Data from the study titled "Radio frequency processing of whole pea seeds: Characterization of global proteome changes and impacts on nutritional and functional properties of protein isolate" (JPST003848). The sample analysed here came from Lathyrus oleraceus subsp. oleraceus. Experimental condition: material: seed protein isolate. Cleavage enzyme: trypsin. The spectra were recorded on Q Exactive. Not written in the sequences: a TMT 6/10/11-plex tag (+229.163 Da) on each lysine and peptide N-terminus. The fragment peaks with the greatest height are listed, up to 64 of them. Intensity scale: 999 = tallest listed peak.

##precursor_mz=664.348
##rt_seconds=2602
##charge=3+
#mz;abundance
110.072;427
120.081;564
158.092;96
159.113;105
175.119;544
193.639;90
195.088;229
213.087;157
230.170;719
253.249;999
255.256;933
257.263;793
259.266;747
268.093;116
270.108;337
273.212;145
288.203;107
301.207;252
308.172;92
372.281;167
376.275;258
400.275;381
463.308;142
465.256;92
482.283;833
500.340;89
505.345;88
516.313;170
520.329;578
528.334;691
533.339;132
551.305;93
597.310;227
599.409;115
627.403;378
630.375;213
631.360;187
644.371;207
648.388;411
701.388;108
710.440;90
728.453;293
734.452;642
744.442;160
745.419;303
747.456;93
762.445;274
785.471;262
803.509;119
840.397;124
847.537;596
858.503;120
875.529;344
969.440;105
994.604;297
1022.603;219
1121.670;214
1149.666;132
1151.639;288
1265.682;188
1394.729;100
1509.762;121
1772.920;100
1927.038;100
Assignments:
mz,ion
110.072,Imm-H
120.081,Imm-F
158.092,y1-NH3
175.119,y1
193.639,b1++
230.170,intact tag
288.203,y2
308.172,int(GHI)
465.256,y4-NH3
482.283,y4
505.345,a2
516.313,b2-NH3
533.339,b2
597.310,y5
644.371,b3-NH3
734.452,a4
744.442,b4-H2O
745.419,b4-NH3
762.445,b4
840.397,y7
847.537,a5
858.503,b5-NH3
875.529,b5
969.440,y8
994.604,a6
1022.603,b6
1151.639,b7
1265.682,b8
1394.729,b9
1509.762,b10
Putative peptide: RFQTLFENEN[Deamidated]GHIR [near certain, 99%]
Modifications: deamidation on N10; Chemical formula: C85[13C]4H136N25[15N]O26; Theoretical neutral mass: 1990.0224 Da; Intensity explained: 45%; Bond coverage: 11 of 13; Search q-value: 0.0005; Observed mass: 1990.022 Da